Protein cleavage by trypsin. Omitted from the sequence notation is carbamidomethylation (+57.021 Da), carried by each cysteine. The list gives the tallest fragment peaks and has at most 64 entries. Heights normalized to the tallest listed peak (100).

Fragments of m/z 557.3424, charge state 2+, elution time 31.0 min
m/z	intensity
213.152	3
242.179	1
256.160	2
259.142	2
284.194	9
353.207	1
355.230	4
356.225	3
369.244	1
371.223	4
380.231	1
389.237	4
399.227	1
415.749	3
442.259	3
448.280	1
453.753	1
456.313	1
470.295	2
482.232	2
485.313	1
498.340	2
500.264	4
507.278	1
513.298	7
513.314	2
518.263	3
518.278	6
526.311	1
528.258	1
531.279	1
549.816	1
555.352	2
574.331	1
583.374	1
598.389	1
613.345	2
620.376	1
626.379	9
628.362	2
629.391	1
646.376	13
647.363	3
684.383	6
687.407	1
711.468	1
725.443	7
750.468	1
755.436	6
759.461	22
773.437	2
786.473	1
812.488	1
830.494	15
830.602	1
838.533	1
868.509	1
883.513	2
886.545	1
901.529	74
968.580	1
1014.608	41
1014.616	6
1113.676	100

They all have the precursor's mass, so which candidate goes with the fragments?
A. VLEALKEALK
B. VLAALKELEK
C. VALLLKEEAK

B, that is, VLAALKELEK. Matched ions (b and y): 2 for A, 13 for B and 4 for C.

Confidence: very strong, 99%
Explained peaks:
mz,ion
284.19,b3
355.23,b4
369.24,internal LAAL
371.22,y3-H2O
380.23,y6++
389.24,y3
415.75,y7++
442.26,y8-H2O++
500.26,y4-H2O
518.28,y4
628.36,y5-H2O
646.38,y5
725.44,b7
759.46,y6
812.49,y7-H2O
830.49,y7
838.53,b8
883.51,y8-H2O
901.53,y8
1014.62,y9
1113.68,precursor